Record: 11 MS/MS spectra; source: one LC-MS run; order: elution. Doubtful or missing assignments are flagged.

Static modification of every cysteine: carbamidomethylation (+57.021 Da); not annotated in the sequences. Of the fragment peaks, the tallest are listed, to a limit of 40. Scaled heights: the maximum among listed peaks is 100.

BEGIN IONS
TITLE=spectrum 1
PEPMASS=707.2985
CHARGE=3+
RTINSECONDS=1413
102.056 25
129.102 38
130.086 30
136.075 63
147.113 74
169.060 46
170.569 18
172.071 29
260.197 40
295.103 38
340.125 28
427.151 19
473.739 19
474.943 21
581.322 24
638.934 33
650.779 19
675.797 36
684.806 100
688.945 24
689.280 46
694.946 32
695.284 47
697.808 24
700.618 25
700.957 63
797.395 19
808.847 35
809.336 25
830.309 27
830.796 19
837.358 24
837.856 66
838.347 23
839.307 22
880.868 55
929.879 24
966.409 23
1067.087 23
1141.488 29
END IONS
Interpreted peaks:
y1+ 147.11
y2+ 260.20
y5+ 581.32
y7+ 797.40
y11+ 1141.49
y16++ 808.85
y17++ 837.36
y18++ 880.87
y20++ 966.41
y1-H2O+ 129.10
y1-NH3+ 130.09
b2-H2O+ 169.06
b4-H2O+ 340.13
b5-H2O+ 427.15
b19-H2O++ 839.31
a1+ 102.06
p-H2O+++ 700.62
p-NH3+++ 700.96
int(GN) 172.07
imm. Y 136.08
y17++ iso1 837.86
Putative peptide: EGGNSGSGHGHGGDDSEASYLK with an M+2 precursor, 90%
Theoretical neutral mass: 2116.8682 Da
Bonds covered: 9 of 21
Precursor neutral mass: 2118.874 Da (M+2 peak)

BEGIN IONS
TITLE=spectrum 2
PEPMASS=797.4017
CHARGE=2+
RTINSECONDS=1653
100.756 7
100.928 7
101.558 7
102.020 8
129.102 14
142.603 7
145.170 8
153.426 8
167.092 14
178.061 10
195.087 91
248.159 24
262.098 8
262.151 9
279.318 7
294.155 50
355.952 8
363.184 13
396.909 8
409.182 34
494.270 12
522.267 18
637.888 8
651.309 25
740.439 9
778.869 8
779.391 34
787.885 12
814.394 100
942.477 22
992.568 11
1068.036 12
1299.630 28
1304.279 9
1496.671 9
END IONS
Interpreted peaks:
y2+ 248.16
y3+ 363.18
y7+ 814.39
y8+ 942.48
y11+ 1299.63
b2+ 195.09
b3+ 294.16
b4+ 409.18
b5+ 522.27
b6+ 651.31
b7+ 779.39
y1-H2O+ 129.10
a2+ 167.09
a5+ 494.27
p-H2O++ 787.89
Putative peptide: GHVDLEKPPEQDTK with an M+1 precursor, 99%
Theoretical neutral mass: 1591.7842 Da
Bonds covered: 8 of 13
Precursor neutral mass: 1592.789 Da (M+1 peak)

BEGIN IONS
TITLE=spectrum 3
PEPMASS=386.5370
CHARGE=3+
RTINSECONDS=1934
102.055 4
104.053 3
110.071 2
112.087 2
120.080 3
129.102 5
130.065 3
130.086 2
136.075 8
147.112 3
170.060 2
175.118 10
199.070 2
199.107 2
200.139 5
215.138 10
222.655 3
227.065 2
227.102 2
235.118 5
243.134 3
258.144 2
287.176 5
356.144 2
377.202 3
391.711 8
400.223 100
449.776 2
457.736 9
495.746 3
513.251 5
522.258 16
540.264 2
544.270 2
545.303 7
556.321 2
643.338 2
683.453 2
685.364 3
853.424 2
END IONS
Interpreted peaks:
y1+ 175.12
y3++ 222.66
y4++ 287.18
y6++ 400.22
y7++ 457.74
y8++ 522.26
b2+ 243.13
y4-NH3+ 556.32
y5-NH3+ 685.36
y6-NH3++ 391.71
y8-H2O++ 513.25
a2+ 215.14
int(PE-CO) 199.11
int(PE) 227.10
int(PEE) 356.14
imm. E 102.06
imm. R-NH3 112.09
Putative peptide: IEDPEEIRR with an M+1 precursor, 99%
Theoretical neutral mass: 1155.5884 Da
Bonds covered: 6 of 8
Precursor neutral mass: 1156.589 Da (M+1 peak)

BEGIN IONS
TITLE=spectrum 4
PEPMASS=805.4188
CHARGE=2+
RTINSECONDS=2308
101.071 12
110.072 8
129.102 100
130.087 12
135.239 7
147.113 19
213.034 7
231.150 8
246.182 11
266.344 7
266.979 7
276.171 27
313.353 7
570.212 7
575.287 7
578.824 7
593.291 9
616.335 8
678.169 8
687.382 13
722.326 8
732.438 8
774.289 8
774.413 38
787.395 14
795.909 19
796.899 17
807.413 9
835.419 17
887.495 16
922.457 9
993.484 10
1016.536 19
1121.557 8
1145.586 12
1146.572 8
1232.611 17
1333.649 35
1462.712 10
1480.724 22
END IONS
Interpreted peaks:
y1+ 147.11
y2+ 246.18
y5+ 616.34
y6+ 687.38
y7+ 774.41
y8+ 887.50
y9+ 1016.54
y10+ 1145.59
y11+ 1232.61
y12+ 1333.65
y13+ 1480.72
b2+ 276.17
b5+ 593.29
b6+ 722.33
b7+ 835.42
b8+ 922.46
b9+ 993.48
b10+ 1121.56
b13+ 1462.71
y1-H2O+ 129.10
y1-NH3+ 130.09
b5-H2O+ 575.29
p-H2O++ 795.91
imm. Q 101.07
Putative peptide: KFTSEEISAQNQVK with an M+1 precursor, 99%
Theoretical neutral mass: 1607.8155 Da
Bonds covered: 12 of 13
Precursor neutral mass: 1608.823 Da (M+1 peak)

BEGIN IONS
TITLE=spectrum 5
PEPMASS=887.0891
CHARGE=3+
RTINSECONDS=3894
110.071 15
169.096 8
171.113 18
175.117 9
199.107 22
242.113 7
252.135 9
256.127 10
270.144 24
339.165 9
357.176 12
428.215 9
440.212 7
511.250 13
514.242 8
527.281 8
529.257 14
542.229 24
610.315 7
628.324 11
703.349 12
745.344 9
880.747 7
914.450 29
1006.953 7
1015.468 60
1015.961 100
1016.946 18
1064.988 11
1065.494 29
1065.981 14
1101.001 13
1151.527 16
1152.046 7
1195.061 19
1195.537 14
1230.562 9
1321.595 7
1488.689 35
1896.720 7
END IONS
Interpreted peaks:
y1+ 175.12
y6+ 703.35
y8+ 914.45
y14+ 1488.69
y19++ 1015.47
y20++ 1064.99
b2+ 199.11
b3+ 270.14
b4+ 357.18
b6+ 529.26
b7+ 628.32
y19-NH3++ 1006.95
b3-H2O+ 252.14
b4-H2O+ 339.17
b5-H2O+ 440.21
b6-H2O+ 511.25
b7-H2O+ 610.32
b12-H2O+ 1151.53
a2+ 171.11
p-NH3+++ 880.75
int(PA) 169.10
int(PAS) 256.13
int(PASTA) 428.22
int(PASTAV) 527.28
int(PYSGH) 542.23
imm. H 110.07
y19++ iso1 1015.96
y20++ iso1 1065.49
Putative peptide: TPASTAVPYSGHPASSMTPNPSVNMR with an M+2 precursor, 65%; TPASTAVPYSGHPASSMTPN(deam)PSVNMR with an M+1 precursor, 25%
Precursor neutral mass: 2658.245 Da (M+2 peak)

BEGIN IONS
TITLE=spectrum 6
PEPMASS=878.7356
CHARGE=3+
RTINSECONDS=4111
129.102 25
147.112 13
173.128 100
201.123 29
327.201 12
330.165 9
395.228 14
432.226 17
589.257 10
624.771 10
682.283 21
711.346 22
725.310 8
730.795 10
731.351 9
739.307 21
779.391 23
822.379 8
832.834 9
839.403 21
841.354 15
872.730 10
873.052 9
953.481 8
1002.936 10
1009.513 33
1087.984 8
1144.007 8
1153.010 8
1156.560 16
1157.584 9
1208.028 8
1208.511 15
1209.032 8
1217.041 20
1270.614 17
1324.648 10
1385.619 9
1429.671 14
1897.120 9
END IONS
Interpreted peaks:
y1+ 147.11
y3+ 395.23
y6+ 711.35
y7+ 839.40
y9+ 1009.51
y10+ 1156.56
y11+ 1270.61
y17++ 1002.94
y19++ 1087.98
y21++ 1217.04
b2+ 201.12
b3+ 330.17
b10++ 589.26
b11++ 624.77
b12++ 682.28
b13++ 739.31
b15++ 841.35
y1-H2O+ 129.10
y7-NH3+ 822.38
y20-NH3++ 1144.01
y21-H2O++ 1208.03
y21-NH3++ 1208.51
b13-NH3++ 730.80
b15-NH3++ 832.83
a2+ 173.13
p-NH3+++ 872.73
int(NFGL) 432.23
Putative peptide: TVEEGIHHCNAN(deam)NFGLQGCVFTK with an M+1 precursor, 85%
Theoretical neutral mass: 2632.1799 Da
Bonds covered: 14 of 22
Precursor neutral mass: 2633.185 Da (M+1 peak)

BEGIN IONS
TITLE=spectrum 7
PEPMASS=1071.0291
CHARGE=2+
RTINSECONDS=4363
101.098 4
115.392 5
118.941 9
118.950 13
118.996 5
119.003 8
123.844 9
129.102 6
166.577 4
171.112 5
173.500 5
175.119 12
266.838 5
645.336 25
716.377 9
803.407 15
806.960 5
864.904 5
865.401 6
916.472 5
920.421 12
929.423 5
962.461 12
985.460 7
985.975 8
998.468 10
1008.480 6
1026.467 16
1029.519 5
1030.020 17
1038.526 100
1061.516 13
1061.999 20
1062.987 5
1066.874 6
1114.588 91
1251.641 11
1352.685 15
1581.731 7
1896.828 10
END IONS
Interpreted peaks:
y1+ 175.12
y5+ 645.34
y6+ 716.38
y7+ 803.41
y10+ 1114.59
y11+ 1251.64
y12+ 1352.69
y15++ 864.90
b2+ 171.11
b9+ 1026.47
y16-NH3++ 920.42
b9-CH4SO+ 962.46
a9+ 998.47
p-CH4SO++ 1038.53
p-H2O++ 1061.52
y15++ iso1 865.40
Putative peptide: VAIQM(ox)NDTHPTLSAPELMR with an M+1 precursor, 98%
Theoretical neutral mass: 2139.0453 Da
Bonds covered: 9 of 18
Precursor neutral mass: 2140.044 Da (M+1 peak)

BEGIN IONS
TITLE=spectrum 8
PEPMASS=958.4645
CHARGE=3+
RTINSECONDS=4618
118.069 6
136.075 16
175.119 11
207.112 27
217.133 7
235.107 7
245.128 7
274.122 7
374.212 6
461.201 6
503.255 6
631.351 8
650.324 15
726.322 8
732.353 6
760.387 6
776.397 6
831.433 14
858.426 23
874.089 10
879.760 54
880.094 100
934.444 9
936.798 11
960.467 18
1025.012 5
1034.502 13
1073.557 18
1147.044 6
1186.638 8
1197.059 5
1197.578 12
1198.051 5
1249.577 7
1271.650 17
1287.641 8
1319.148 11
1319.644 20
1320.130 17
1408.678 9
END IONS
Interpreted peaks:
y1+ 175.12
y3+ 374.21
y4+ 503.26
y5+ 631.35
y6+ 760.39
y7+ 831.43
y8+ 960.47
y9+ 1073.56
y10+ 1186.64
y20++ 1197.06
y22++ 1319.15
y22+++ 879.76
b2+ 235.11
b21++ 1249.58
b8-H2O+ 934.44
a2+ 207.11
int(PFTD) 461.20
imm. Y 136.08
y22+++ iso1 880.09
y22++ iso1 1319.64
Putative peptide: AYPFTDEKVEEM(ox)TQILEAEKEAQR with an M+2 precursor, 70%; AYPFTDEKVEEM(ox)TQ(deam)ILEAEKEAQR with an M+1 precursor, 20%
Precursor neutral mass: 2872.372 Da (M+2 peak)

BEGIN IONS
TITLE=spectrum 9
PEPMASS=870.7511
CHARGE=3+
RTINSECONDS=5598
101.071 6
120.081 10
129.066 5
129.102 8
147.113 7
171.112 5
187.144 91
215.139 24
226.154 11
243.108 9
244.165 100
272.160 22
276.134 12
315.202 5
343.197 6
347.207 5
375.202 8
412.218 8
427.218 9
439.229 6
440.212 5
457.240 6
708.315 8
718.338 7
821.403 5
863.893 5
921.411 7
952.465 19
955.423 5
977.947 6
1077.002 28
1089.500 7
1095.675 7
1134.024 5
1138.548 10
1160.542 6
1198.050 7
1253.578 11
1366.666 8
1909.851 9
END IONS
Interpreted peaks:
y1+ 147.11
y2+ 244.17
y6+ 708.32
y7+ 821.40
y9+ 1089.50
y10+ 1160.54
y15++ 863.89
y16++ 921.41
y17++ 977.95
y19++ 1077.00
y20++ 1134.02
y22++ 1198.05
b2+ 215.14
b3+ 272.16
b4+ 343.20
b5+ 457.24
y1-H2O+ 129.10
y2-H2O+ 226.15
b5-H2O+ 439.23
b5-NH3+ 440.21
a2+ 187.14
a4+ 315.20
int(GA-CO) 101.07
int(GA) 129.07
int(IG) 171.11
int(GAN) 243.11
int(PTLD) 427.22
imm. F 120.08
Putative peptide: TIGANPTLDYAANFAHMLGYEDPK with an M+1 precursor, 99%
Theoretical neutral mass: 2608.2268 Da
Bonds covered: 13 of 23
Precursor neutral mass: 2609.231 Da (M+1 peak)

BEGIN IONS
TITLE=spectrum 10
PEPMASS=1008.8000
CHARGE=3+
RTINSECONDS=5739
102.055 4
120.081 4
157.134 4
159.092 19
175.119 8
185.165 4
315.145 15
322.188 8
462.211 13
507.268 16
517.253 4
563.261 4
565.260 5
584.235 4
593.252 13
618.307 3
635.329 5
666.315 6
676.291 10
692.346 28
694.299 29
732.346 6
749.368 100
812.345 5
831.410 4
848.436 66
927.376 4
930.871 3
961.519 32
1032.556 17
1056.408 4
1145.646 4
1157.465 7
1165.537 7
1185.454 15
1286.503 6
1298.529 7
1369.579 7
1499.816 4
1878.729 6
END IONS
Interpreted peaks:
y1+ 175.12
y2+ 322.19
y4+ 507.27
y5+ 635.33
y6+ 692.35
y7+ 749.37
y8+ 848.44
y9+ 961.52
y10+ 1032.56
y11+ 1145.65
y22++ 1165.54
b3+ 315.15
b4+ 462.21
b5+ 593.25
b6+ 694.30
b17+ 1878.73
y7-NH3+ 732.35
y8-NH3+ 831.41
b6-H2O+ 676.29
a5+ 565.26
imm. E 102.06
imm. F 120.08
imm. W 159.09
Putative peptide: GAWFMTPDGQADLDDEELAIVGGQGQFR with an M+1 precursor, 99%
Theoretical neutral mass: 3022.3767 Da
Bonds covered: 14 of 27
Precursor neutral mass: 3023.378 Da (M+1 peak)

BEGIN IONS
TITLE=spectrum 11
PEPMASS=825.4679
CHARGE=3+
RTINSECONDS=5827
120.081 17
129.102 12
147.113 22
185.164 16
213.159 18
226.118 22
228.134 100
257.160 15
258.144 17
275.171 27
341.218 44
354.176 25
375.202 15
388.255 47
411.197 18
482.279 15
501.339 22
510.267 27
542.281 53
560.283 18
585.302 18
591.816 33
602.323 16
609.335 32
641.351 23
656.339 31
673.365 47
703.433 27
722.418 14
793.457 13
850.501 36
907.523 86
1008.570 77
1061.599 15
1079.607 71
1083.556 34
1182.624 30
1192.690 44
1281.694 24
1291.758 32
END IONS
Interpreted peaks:
y1+ 147.11
y2+ 275.17
y3+ 388.26
y4+ 501.34
y6+ 703.43
y7+ 850.50
y8+ 907.52
y9+ 1008.57
y10+ 1079.61
y11+ 1192.69
y12+ 1291.76
b2+ 228.13
b3+ 341.22
b5+ 602.32
b6+ 673.37
b10+ 1083.56
b11+ 1182.62
b12+ 1281.69
y1-H2O+ 129.10
y2-H2O+ 257.16
y2-NH3+ 258.14
y10-H2O+ 1061.60
b5-NH3+ 585.30
b6-NH3+ 656.34
int(VI-CO) 185.16
int(VI) 213.16
int(PQ) 226.12
int(PQQ) 354.18
int(NIF) 375.20
int(NAPQ) 411.20
int(PQQGV) 510.27
int(PQQGVV) 609.34
imm. F 120.08
Putative peptide: INIFNAPQQGVVIATGFTTIIQK with an M+1 precursor, 99%
Theoretical neutral mass: 2472.3740 Da
Bonds covered: 16 of 22
Precursor neutral mass: 2473.382 Da (M+1 peak)

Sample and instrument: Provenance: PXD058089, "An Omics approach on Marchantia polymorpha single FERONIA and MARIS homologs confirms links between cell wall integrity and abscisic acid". The sample under study is from Marchantia polymorpha. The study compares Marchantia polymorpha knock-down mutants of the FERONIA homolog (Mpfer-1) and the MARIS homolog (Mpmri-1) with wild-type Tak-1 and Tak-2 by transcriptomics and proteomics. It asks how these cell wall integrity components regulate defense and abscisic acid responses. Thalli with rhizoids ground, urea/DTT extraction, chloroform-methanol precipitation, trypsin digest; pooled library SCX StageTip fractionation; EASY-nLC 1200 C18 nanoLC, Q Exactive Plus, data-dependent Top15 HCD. Conditions of this sample: run type: fraction series; material: thallus with rhizoids; pooled conditions: Tak-1, Tak-2, Mpfer-1, Mpmri-1; extract: strong cation exchange fractionation; fraction: SCX fraction 8. The enzyme used for digestion was trypsin. Precursors were fragmented using HCD; instrument: Q Exactive Plus.